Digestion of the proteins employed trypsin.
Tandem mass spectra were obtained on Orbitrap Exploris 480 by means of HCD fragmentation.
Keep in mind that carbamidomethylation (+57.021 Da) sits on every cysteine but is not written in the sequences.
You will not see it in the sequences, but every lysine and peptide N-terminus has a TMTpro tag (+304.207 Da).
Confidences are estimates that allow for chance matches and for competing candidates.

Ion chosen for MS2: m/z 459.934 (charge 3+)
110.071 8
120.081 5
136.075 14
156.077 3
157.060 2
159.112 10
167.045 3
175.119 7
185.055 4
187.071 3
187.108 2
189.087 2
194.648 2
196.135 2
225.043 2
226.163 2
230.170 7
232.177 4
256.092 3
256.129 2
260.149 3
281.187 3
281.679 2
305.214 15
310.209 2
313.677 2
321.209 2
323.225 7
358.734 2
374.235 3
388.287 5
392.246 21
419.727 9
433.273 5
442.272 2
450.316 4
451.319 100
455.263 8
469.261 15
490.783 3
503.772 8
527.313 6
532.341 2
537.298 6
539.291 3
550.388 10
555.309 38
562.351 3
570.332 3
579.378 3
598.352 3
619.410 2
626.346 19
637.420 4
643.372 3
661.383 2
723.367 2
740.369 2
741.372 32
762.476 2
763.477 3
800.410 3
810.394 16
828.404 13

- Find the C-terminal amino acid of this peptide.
  Residue: lysine (K).

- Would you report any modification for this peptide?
  None to report.

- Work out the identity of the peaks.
  y(1) = 451.319, y(1)++ = 226.163, y(2) = 550.388, y(3) = 637.420, b(3) = 626.346, b(4) = 741.372, b(5) = 828.404, y(3)-H2O = 619.410, y(3)-H2O++ = 310.209, b(4)-H2O = 723.367, b(5)-H2O = 810.394, a(3) = 598.352, a(5) = 800.410, int(SV-CO) = 159.112, int(SV) = 187.108, immonium Y = 136.075, tag ion = 305.214

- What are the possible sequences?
  TGYDSVK [probable]

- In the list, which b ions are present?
  b3, b4 and b5.

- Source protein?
  TBC1 domain family member 14 (TBC1D14, Q9P2M4), residues 133 to 139.

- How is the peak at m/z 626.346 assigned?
  m/z: 626.346 | Ion: b(3) | Description: the first 3 residues (TGY), charge 1+

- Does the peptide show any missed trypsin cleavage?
  No site was missed.